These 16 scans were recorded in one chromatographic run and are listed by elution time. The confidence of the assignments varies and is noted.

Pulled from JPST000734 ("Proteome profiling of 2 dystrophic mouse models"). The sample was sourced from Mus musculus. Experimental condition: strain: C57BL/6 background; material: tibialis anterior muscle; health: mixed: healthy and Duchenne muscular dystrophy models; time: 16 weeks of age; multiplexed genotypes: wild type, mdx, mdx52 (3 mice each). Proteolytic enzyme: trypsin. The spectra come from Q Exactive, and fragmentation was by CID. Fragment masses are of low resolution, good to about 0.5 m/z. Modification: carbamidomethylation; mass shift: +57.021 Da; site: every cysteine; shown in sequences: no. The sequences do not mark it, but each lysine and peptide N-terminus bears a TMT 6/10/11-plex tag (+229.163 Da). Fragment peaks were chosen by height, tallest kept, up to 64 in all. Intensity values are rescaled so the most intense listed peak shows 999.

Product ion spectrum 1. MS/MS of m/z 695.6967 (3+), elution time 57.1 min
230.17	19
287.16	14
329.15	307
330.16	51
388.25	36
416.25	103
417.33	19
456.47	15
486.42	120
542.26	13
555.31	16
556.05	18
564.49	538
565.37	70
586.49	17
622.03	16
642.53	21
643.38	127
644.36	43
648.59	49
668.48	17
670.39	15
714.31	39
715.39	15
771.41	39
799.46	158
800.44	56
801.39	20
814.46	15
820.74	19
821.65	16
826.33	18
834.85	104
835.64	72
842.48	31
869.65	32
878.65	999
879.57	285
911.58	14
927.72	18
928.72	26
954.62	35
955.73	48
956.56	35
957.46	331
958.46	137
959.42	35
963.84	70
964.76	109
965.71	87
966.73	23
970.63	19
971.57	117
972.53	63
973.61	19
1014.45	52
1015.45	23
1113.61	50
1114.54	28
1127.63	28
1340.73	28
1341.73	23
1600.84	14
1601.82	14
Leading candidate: unknown

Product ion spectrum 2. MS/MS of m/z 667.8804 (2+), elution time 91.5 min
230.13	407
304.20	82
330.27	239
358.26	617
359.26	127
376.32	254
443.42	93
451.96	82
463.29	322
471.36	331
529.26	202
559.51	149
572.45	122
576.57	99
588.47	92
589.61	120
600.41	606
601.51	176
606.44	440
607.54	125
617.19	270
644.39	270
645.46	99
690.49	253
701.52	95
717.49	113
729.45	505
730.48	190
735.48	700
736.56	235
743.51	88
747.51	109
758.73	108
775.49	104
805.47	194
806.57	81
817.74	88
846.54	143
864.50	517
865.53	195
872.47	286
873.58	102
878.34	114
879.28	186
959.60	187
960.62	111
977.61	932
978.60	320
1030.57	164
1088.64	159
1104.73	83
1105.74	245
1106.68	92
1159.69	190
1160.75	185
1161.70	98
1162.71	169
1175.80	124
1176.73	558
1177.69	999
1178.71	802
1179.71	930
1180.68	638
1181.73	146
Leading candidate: QLEEE(+14.02)SK - 0.85; or other - 0.15
Fragment ions: a1 = 330.27 | b1 = 358.26 | y1 = 376.32 | a2 = 443.42 | y2 = 463.29 | b2 = 471.36 | a3 = 572.45 | b3 = 600.41 | b3 M+1 = 601.51 | y3 = 606.44 | y3 M+1 = 607.54 | b4 = 729.45 | b4 M+1 = 730.48 | y4 = 735.48 | y4 M+1 = 736.56 | y5 = 864.50 | y5 M+1 = 865.53 | b5 = 872.47 | b5 M+1 = 873.58 | b6 or y6-H2O = 959.60 | y6 = 977.61 | y6 M+1 = 978.60

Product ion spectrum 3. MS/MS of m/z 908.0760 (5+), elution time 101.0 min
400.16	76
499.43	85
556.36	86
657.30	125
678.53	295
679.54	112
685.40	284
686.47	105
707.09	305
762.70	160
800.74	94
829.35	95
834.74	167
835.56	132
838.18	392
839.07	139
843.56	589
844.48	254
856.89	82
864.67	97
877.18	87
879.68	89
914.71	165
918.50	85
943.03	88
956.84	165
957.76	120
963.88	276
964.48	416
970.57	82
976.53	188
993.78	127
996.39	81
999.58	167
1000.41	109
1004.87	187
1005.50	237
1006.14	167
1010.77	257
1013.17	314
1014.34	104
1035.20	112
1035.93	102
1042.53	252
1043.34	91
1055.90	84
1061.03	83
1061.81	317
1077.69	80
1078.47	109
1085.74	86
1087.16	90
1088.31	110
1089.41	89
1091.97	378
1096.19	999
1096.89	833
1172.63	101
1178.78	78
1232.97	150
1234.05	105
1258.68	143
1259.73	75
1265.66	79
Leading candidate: unidentified

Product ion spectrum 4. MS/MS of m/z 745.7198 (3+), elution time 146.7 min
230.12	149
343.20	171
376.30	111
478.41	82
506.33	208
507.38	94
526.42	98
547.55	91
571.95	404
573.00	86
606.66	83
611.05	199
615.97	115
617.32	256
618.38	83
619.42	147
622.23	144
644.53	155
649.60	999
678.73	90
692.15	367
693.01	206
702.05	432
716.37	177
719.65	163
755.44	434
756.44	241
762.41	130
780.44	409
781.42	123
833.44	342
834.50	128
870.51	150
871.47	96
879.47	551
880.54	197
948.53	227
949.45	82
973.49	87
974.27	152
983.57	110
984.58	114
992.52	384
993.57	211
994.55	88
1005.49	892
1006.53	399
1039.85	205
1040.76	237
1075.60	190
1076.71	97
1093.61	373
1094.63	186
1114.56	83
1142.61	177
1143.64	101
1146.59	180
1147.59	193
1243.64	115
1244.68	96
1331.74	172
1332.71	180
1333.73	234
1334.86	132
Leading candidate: NICYVITHGDAKDQE(+14.02) - 0.85; or other - 0.15
Fragment ions: b7^2 = 547.55 | y8^2 = 571.95 | b8^2 = 615.97 | b3 = 617.32 | b3 M+1 = 618.38 | y9^2 = 622.23 | b9^2 = 644.53 | b13^3 = 649.60 | y10^2 = 678.73 | b14^3 = 692.15 | b10^2 = 702.05 | y4 = 762.41 | b4 = 780.44 | b4 M+1 = 781.42 | y5 = 833.44 | y5 M+1 = 834.50 | b5 = 879.47 | b5 M+1 = 880.54 | y6 = 948.53 | y6 M+1 = 949.45 | b13^2 = 973.49 | b6 = 992.52 | b6 M+1 = 993.57 | y7 = 1005.49 | y7 M+1 = 1006.53 | b7-H2O = 1075.60 | b7-H2O M+1 = 1076.71 | b7 = 1093.61 | b7 M+1 = 1094.63 | y8 = 1142.61 | y8 M+1 = 1143.64 | y9 = 1243.64 | y9 M+1 = 1244.68

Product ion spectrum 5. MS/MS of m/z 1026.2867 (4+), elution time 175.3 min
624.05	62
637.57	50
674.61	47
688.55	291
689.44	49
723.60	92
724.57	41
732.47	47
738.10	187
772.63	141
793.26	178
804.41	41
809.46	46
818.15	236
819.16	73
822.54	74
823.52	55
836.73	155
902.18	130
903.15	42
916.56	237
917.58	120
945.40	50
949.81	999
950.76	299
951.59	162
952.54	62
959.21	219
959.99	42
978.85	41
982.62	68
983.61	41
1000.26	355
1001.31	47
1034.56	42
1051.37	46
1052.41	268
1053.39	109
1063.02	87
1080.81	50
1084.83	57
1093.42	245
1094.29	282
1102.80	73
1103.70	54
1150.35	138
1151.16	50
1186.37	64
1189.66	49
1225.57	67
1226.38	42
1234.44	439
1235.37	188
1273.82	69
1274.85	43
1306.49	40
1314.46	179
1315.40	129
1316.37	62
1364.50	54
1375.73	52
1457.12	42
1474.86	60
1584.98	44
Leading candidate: AFQFVETHGEVCPAN(+0.98)WTPESPTIKPSPTASK - 0.50; or AFQFVETHGEVCPANWTPESPTIKPSPTASK isolated at M+1 - 0.35; or other - 0.15
Fragment ions, assuming the first: b9^2 = 624.05 | y8^2 = 637.57 | b10^2 = 688.55 | y5 = 732.47 | b11^2 = 738.10 | y11^2 = 793.26 | b5-H2O = 804.41 | b12^2 = 818.15 | b5 = 822.54 | y12^2 = 836.73 | b14^2 = 902.18 | y7 = 916.56 | y7 M+1 = 917.58 | y14^2 = 949.81 | y15^2 = 1000.26 | b7-H2O = 1034.56 | b7 or b16^2 = 1052.41 | b24^3 = 1063.02 | y16^2 = 1093.42 | b17-H2O^2 or y26^3 = 1094.29 | y18^2 = 1186.37 | b8 = 1189.66 | y19^2 = 1234.44 | y8 = 1273.82 | y8 M+1 = 1274.85 | y21^2 = 1364.50 | b10 = 1375.73 | b11 = 1474.86 | y11 = 1584.98

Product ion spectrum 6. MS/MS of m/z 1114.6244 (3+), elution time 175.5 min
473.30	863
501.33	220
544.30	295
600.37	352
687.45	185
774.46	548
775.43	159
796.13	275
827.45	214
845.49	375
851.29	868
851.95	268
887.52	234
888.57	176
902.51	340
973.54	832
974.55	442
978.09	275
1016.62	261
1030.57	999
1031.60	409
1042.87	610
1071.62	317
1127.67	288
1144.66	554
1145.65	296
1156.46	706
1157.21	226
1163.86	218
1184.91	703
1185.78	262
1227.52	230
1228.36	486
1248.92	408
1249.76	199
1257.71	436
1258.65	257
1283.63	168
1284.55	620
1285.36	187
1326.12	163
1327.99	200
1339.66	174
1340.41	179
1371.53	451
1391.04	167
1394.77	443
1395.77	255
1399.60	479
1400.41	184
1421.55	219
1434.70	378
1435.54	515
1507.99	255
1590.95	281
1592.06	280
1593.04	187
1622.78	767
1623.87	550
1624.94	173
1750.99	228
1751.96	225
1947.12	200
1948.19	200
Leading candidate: VTAVSSAGAGPPAVLDQPVHIQEITEAPK isolated at M+1 - 0.30; or VTAVSSAGAGPPAVLDQ(+0.98)PVHIQEITEAPK - 0.20; or VTAVSSAGAGPPAVLDQPVHIQ(+0.98)EITEAPK - 0.20; or other - 0.30
Fragment ions, assuming the first: y2 = 473.30 | b3 = 501.33 | y3 = 544.30 | b4 = 600.37 | b5 = 687.45 | y5 or b6 = 774.46 | y12^2 = 796.13 | b7-H2O = 827.45 | b7 = 845.49 | y6 = 887.52 | b8 = 902.51 | b9 = 973.54 | b9 M+1 = 974.55 | y7 = 1016.62 | b10 = 1030.57 | b10 M+1 = 1031.60 | b20^2 = 1042.87 | b11 = 1127.67 | y8 = 1144.66 | y8 M+1 = 1145.65 | y19^2 = 1156.46 | y20^2 = 1184.91 | b23^2 = 1227.52 | y22^2 = 1248.92 | y9 = 1257.71 | y9 M+1 = 1258.65 | y23^2 or b24^2 = 1284.55 | y24^2 = 1327.99 | y25^2 = 1371.53 | y10 or b14 = 1394.77 | b26^2 = 1399.60 | b27^2 = 1434.70 | b15 = 1507.99 | y12 = 1590.95 | y12 M+1 = 1592.06 | b16 = 1622.78 | b16 M+1 = 1623.87 | b17 = 1750.99 | b17 M+1 = 1751.96 | y15 or b19 = 1947.12

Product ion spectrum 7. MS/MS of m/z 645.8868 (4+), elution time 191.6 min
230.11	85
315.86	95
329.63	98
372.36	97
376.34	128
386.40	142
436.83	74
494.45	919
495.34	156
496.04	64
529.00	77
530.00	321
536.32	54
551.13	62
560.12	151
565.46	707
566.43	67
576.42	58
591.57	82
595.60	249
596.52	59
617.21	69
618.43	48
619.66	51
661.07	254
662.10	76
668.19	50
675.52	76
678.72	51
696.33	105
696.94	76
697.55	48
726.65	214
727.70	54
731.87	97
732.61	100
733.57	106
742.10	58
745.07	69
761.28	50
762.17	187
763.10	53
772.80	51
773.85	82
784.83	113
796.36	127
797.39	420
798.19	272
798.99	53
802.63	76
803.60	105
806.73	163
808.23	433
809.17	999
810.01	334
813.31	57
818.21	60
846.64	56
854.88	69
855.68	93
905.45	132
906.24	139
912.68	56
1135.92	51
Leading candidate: KAITDAAMMAEE(+14.02)LKK - 0.85; or other - 0.15
Fragment ions: b2^2 = 329.63 | y1 = 376.34 | b3^2 = 386.40 | b4^2 = 436.83 | b5^2 = 494.45 | b6^2 = 530.00 | y5^2 = 560.12 | b7^2 = 565.46 | y6^2 = 595.60 | y7^2 = 661.07 | b9^2 = 696.33 | y8^2 = 726.65 | b10^2 = 731.87 | y2 = 733.57 | y9^2 = 762.17 | b11^2 = 796.36 | y10^2 = 797.39 | y3 = 846.64 | y11^2 = 854.88 | y12^2 = 905.45

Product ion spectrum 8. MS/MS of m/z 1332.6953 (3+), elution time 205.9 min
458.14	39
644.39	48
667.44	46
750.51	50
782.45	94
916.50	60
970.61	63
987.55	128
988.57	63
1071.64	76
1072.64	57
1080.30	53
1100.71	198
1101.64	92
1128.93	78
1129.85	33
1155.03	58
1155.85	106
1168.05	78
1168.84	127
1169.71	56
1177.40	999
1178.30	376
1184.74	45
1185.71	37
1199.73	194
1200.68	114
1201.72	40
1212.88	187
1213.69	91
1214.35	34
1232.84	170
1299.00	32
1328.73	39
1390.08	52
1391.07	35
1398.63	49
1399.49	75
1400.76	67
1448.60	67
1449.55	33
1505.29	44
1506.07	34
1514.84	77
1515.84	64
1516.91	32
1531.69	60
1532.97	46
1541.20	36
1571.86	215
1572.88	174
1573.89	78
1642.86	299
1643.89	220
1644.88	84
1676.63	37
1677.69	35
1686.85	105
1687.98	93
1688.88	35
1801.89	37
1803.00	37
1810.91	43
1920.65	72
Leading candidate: EVWGTNALVEWQPPKDDGN(+0.98)SEITGYFVQK - 0.85; or EVWGTNALVEWQ(+0.98)PPKDDGNSEITGYFVQK - 0.05
Fragment ions, assuming the first: b3 = 644.39 | y4 = 750.51 | b6 = 916.50 | y6 = 970.61 | b7 = 987.55 | b7 M+1 = 988.57 | y7 = 1071.64 | b8 = 1100.71 | b8 M+1 = 1101.64 | y17-H2O^2 = 1168.84 | y17^2 = 1177.40 | y8 = 1184.74 | y8 M+1 = 1185.71 | b9 = 1199.73 | b9 M+1 = 1200.68 | b17^2 = 1212.88 | b19^2 = 1299.00 | b10 = 1328.73 | y20^2 = 1399.49 | y10 = 1400.76 | b11 = 1514.84 | y12 = 1572.88 | y12 M+1 = 1573.89 | b12 = 1642.86 | b12 M+1 = 1643.89

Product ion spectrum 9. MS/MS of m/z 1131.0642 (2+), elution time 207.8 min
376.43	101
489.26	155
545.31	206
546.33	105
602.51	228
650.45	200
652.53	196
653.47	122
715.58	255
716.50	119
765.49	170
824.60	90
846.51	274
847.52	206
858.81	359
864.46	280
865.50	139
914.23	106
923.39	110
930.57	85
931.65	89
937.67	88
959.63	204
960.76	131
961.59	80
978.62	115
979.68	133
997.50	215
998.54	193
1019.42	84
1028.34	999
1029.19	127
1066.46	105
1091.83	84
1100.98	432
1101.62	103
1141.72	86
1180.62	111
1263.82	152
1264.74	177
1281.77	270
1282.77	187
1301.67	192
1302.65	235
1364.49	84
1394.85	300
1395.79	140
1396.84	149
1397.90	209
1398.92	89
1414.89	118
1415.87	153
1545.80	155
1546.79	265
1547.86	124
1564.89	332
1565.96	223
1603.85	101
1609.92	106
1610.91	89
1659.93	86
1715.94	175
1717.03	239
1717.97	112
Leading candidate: MQLIMLCYN(+0.98)PDFEK - 0.60; or MQLIMLCYNPDFEK isolated at M+1 - 0.20; or other - 0.20
Fragment ions, assuming the first: y1 = 376.43 | b2 = 489.26 | b3 = 602.51 | y3 = 652.53 | b4 = 715.58 | b4 M+1 = 716.50 | b5 = 846.51 | y5 = 864.46 | y5 M+1 = 865.50 | a6 = 931.65 | b6 = 959.63 | b6 M+1 = 960.76 | y6 = 979.68 | b7-H2O = 1101.62 | b8-H2O = 1264.74 | y8 = 1302.65 | b9 = 1397.90 | b9 M+1 = 1398.92 | y9 = 1415.87 | y10 = 1546.79 | y10 M+1 = 1547.86 | b11 = 1609.92 | b11 M+1 = 1610.91 | y11 = 1659.93

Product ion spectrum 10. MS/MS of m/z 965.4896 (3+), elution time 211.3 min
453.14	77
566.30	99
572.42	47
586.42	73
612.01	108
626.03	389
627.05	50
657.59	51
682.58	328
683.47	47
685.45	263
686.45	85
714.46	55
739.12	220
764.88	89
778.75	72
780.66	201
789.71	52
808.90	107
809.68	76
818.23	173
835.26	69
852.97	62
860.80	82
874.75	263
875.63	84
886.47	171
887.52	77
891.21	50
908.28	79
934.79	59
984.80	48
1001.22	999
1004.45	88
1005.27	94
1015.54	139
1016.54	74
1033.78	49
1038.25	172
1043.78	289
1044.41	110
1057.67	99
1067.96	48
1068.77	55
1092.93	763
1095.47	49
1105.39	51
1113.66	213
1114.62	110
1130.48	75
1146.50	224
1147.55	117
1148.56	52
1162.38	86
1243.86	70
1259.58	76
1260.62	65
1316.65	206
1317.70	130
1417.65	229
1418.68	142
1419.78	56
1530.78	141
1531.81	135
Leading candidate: VAEGVPTTEHLLTGLMEGQEYSFR isolated at M+1 - 0.80; or VAEGVPTTEHLLTGLMEGQ(+0.98)EYSFR - 0.05; or other - 0.15
Fragment ions, assuming the first: y4 = 572.42 | b4 = 586.42 | b10^2 = 626.03 | b11^2 = 682.58 | b5 = 685.45 | b5 M+1 = 686.45 | b12^2 = 739.12 | b13-H2O^2 = 780.66 | b14-H2O^2 = 808.90 | b14^2 = 818.23 | b15^2 = 874.75 | y7 = 886.47 | y7 M+1 = 887.52 | y15^2 = 891.21 | b17^2 = 1004.45 | y8 = 1015.54 | y8 M+1 = 1016.54 | b9 = 1113.66 | b9 M+1 = 1114.62 | y9 = 1146.50 | y9 M+1 = 1147.55 | y10 = 1259.58 | y10 M+1 = 1260.62 | y11 = 1316.65 | y11 M+1 = 1317.70 | y12 = 1417.65 | y12 M+1 = 1418.68 | y13 = 1530.78 | y13 M+1 = 1531.81

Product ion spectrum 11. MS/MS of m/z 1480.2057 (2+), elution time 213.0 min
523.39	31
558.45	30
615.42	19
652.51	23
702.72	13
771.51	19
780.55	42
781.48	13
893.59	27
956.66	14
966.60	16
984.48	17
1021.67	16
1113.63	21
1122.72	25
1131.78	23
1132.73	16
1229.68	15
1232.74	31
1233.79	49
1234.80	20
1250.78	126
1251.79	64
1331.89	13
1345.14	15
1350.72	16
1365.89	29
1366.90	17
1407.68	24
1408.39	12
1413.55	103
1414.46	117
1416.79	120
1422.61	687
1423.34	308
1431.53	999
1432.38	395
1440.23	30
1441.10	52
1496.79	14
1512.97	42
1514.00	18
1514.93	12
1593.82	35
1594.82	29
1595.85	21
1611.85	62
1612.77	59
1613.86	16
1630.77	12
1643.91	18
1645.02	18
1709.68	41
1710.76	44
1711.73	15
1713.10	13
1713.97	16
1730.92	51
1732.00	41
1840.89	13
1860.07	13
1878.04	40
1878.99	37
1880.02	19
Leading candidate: AGAEGSS(+79.97)NVFSMFDQTQIQEFK - 0.65; or AGAEGS(+79.97)SNVFSMFDQTQIQEFK - 0.30
Fragment ions, assuming the first: y2 = 523.39 | b4 = 558.45 | b5 = 615.42 | y3 = 652.51 | b7-H3PO4 = 771.51 | y4 = 780.55 | y4 M+1 = 781.48 | y5 = 893.59 | b9-H3PO4 = 984.48 | y6 = 1021.67 | y7 = 1122.72 | b10-H3PO4 = 1131.78 | b10-H3PO4 M+1 = 1132.73 | y8-H2O = 1232.74 | y8-NH3 = 1233.79 | y8-NH3 M+1 = 1234.80 | y8 = 1250.78 | y8 M+1 = 1251.79 | y9 = 1365.89 | y9 M+1 = 1366.90 | precursor-H3PO4^2 = 1431.53 | b13-H3PO4 = 1496.79 | y10 = 1512.97 | y10 M+1 = 1514.00 | b14-H3PO4 = 1611.85 | b14-H3PO4 M+1 = 1612.77 | b14 = 1709.68 | b14 M+1 = 1710.76 | y12 = 1730.92 | y12 M+1 = 1732.00 | b16-H3PO4 = 1840.89 | y13 = 1878.04 | y13 M+1 = 1878.99

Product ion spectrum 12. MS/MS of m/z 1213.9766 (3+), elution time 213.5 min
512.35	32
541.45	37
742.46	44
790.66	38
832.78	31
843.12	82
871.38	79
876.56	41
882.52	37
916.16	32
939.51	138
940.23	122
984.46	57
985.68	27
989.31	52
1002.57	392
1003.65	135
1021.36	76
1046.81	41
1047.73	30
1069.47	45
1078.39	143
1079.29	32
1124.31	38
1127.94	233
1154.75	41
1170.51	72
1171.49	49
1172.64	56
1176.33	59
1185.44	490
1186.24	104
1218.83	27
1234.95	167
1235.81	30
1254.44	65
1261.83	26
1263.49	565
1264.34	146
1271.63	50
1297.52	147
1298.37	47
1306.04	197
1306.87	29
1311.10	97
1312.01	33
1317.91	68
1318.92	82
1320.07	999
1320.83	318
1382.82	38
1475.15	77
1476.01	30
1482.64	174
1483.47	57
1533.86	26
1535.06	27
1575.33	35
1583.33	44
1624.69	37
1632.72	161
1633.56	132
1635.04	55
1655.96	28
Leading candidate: ENLQNYNLVTDTPVYVTALQ(+0.98)SGINASEVK - 0.20; or ENLQN(+0.98)YNLVTDTPVYVTALQSGINASEVK - 0.15; or ENLQNYN(+0.98)LVTDTPVYVTALQSGINASEVK - 0.15; or EN(+0.98)LQNYNLVTDTPVYVTALQSGINASEVK - 0.10; or other - 0.40
Fragment ions, assuming the first: y6 = 876.56 | b14^2 = 916.16 | b8 = 1218.83 | b21^2 = 1297.52 | b23^2 = 1382.82 | b11 = 1533.86 | b11 M+1 = 1535.06 | b27^2 = 1583.33 | b28^2 or y28-H2O^2 = 1632.72

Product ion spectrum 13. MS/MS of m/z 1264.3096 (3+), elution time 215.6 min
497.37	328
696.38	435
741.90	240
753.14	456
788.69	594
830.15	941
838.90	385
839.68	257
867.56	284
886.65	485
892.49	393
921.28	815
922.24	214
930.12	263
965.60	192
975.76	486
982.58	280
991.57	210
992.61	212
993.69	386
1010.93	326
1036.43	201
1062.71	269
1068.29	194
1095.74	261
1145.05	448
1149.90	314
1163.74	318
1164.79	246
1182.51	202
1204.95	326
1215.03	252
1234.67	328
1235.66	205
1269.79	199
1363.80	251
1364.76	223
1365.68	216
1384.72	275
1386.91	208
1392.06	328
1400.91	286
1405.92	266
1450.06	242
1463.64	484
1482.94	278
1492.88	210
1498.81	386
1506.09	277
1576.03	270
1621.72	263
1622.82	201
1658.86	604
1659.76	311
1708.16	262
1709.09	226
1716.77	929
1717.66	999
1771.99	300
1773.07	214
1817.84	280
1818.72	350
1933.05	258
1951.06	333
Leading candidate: EPPVEFTKPLEDQTVEEEATAVLECEVSR isolated at M+1 - 0.70; or EPPVEFTKPLEDQ(+0.98)TVEEEATAVLECEVSR - 0.15; or other - 0.15
Fragment ions, assuming the first: y7 = 892.49 | b12^2 or y22^3 = 921.28 | y17^2 = 975.76 | y8 = 991.57 | y9 = 1062.71 | y28^3 or y20-H2O^2 = 1145.05 | b16^2 = 1149.90 | y10 = 1163.74 | y10 M+1 = 1164.79 | y11 = 1234.67 | y11 M+1 = 1235.66 | b18-H2O^2 = 1269.79 | y12 = 1363.80 | b8 = 1386.91 | b22^2 = 1450.06 | y13 = 1492.88 | y14 = 1621.72 | y14 M+1 = 1622.82 | b11-H2O or y28-NH3^2 = 1708.16 | y28^2 = 1716.77 | b13-H2O = 1951.06

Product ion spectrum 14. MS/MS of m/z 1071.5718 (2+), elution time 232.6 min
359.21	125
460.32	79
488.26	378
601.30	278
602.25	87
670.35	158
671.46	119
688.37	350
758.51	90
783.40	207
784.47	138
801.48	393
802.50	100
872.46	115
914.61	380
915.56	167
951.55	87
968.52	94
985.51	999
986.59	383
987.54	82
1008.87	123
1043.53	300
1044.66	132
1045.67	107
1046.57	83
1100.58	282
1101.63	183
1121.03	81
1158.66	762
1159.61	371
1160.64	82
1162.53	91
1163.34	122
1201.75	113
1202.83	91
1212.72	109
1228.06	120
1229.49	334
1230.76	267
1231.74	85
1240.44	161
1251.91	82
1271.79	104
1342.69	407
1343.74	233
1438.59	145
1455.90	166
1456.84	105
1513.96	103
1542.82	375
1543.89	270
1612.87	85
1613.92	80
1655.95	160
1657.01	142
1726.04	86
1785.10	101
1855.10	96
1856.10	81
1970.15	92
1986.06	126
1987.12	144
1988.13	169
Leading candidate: unassigned

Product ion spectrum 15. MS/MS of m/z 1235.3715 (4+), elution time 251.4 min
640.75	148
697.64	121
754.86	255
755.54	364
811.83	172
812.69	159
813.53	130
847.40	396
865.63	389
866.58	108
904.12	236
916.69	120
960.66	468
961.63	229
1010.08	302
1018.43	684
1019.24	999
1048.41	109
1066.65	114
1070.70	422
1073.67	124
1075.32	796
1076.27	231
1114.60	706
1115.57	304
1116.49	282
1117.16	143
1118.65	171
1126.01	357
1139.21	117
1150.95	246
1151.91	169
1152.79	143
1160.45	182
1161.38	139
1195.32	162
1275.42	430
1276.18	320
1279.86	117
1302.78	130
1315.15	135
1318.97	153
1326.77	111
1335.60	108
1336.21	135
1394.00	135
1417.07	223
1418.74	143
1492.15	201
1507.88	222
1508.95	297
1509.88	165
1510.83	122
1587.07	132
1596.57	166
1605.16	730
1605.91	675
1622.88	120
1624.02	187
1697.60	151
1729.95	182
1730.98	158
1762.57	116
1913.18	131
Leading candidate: GLDLQGFLNDLENAPEFSIFVLHACAHN(+0.98)PTGTDPTPEQWK - 0.70; or GLDLQGFLNDLENAPEFSIFVLHACAHNPTGTDPTPEQWK isolated at M+1 - 0.05; or other - 0.25
Fragment ions, assuming the first: b14^2 = 865.63 | y5 = 916.69 | b7 = 960.66 | b7 M+1 = 961.63 | y26^3 or y17^2 = 1070.70 | b8 = 1073.67 | y7 = 1114.60 | y7 M+1 = 1115.57 | y18^2 = 1139.21 | b21^2 = 1275.42 | b10 = 1302.78 | y21^2 = 1318.97 | y23^2 = 1418.74 | y24^2 = 1492.15 | y26^2 = 1605.16 | b14 = 1729.95 | b14 M+1 = 1730.98 | y29^2 = 1762.57 | b33^2 = 1913.18

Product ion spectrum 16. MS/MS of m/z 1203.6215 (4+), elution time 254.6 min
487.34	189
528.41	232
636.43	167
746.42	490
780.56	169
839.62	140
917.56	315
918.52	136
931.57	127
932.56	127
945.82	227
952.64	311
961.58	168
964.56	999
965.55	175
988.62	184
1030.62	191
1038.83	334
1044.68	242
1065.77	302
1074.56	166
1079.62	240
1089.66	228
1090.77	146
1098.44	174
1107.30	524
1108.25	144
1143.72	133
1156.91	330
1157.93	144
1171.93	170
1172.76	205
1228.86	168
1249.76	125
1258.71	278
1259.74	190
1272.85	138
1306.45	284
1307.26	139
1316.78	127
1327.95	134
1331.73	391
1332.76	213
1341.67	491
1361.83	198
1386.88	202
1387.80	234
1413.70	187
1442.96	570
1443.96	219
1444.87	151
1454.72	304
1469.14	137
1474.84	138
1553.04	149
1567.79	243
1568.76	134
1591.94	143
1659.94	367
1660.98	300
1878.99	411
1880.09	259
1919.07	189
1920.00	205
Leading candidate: AAPFNNWLDGAIEDLQDVWLVHSVEETQSLLTAHEQFK isolated at M+2 - 0.75; or AAPFNNWLDGAIEDLQDVWLVHSVEETQ(+0.98)SLLTAHEQFK isolated at M+1 - 0.10; or other - 0.15
Fragment ions, assuming the first: y4 = 780.56 | y5 = 917.56 | y5 M+1 = 918.52 | y14^2 = 945.82 | y6 = 988.62 | b7 = 1030.62 | y16^2 = 1038.83 | y7 = 1089.66 | y7 M+1 = 1090.77 | y17^2 = 1107.30 | b8 = 1143.72 | y18^2 = 1156.91 | b20^2 = 1249.76 | b9 = 1258.71 | b9 M+1 = 1259.74 | y20^2 = 1306.45 | b11 = 1386.88 | y22^2 = 1413.70